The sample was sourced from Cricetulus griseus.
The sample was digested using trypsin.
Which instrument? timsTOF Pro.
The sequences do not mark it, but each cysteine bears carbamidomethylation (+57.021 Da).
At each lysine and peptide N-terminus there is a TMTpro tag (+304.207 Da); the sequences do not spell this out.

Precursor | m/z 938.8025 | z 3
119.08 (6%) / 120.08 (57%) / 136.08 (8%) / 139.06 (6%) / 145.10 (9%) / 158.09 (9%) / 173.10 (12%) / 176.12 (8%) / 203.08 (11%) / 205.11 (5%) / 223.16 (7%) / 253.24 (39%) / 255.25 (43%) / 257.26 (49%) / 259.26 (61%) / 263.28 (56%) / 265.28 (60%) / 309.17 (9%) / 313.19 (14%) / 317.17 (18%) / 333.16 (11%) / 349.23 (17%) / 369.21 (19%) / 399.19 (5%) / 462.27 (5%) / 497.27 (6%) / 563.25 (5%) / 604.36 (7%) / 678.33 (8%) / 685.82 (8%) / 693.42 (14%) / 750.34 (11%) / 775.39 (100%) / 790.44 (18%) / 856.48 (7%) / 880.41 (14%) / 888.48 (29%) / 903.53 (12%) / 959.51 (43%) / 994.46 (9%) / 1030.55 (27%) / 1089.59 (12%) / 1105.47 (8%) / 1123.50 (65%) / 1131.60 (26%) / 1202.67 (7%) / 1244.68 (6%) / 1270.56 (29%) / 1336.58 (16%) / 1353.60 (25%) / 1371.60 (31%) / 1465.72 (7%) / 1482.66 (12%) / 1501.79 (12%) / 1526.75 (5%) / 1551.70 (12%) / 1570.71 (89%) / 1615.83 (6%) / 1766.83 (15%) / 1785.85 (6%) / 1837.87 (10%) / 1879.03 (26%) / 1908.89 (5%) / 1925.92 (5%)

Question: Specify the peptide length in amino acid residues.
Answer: The peptide is 23 residues long.

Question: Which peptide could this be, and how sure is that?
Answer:
* VNCSDNEFTQALTAAIPSESLSR 0.99

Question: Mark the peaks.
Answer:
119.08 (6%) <none> / 120.08 (57%) <immonium F> / 136.08 (8%) <none> / 139.06 (6%) <none> / 145.10 (9%) <none> / 158.09 (9%) <y1-NH3> / 173.10 (12%) <none> / 176.12 (8%) <none> / 203.08 (11%) <none> / 205.11 (5%) <none> / 223.16 (7%) <none> / 253.24 (39%) <none> / 255.25 (43%) <none> / 257.26 (49%) <none> / 259.26 (61%) <none> / 263.28 (56%) <none> / 265.28 (60%) <none> / 309.17 (9%) <none> / 313.19 (14%) <none> / 317.17 (18%) <none> / 333.16 (11%) <none> / 349.23 (17%) <none> / 369.21 (19%) <int AIPS> / 399.19 (5%) <none> / 462.27 (5%) <y4> / 497.27 (6%) <none> / 563.25 (5%) <none> / 604.36 (7%) <none> / 678.33 (8%) <y6> / 685.82 (8%) <none> / 693.42 (14%) <none> / 750.34 (11%) <none> / 775.39 (100%) <y7> / 790.44 (18%) <none> / 856.48 (7%) <none> / 880.41 (14%) <b5> / 888.48 (29%) <y8> / 903.53 (12%) <none> / 959.51 (43%) <y9> / 994.46 (9%) <b6> / 1030.55 (27%) <y10> / 1089.59 (12%) <none> / 1105.47 (8%) <b7-H2O> / 1123.50 (65%) <b7> / 1131.60 (26%) <y11> / 1202.67 (7%) <none> / 1244.68 (6%) <y12> / 1270.56 (29%) <b8> / 1336.58 (16%) <none> / 1353.60 (25%) <b9-H2O> / 1371.60 (31%) <b9> / 1465.72 (7%) <none> / 1482.66 (12%) <b10-NH3> / 1501.79 (12%) <none> / 1526.75 (5%) <none> / 1551.70 (12%) <none> / 1570.71 (89%) <b11> / 1615.83 (6%) <none> / 1766.83 (15%) <b13-H2O> / 1785.85 (6%) <none> / 1837.87 (10%) <b14-H2O> / 1879.03 (26%) <none> / 1908.89 (5%) <b15-H2O> / 1925.92 (5%) <none>

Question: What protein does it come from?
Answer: MICOS complex subunit MIC60 (Immt, A0A9J7GG24), residues 596 to 618; it is shared, with other genes numbering 1.

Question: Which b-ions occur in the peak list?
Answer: b5, b6, b7, b8, b9 and b11.

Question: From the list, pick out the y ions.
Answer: y4, y6, y7, y8, y9, y10, y11 and y12.

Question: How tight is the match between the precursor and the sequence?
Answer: Against the calculated m/z of 938.8015, the error is +1.1 ppm.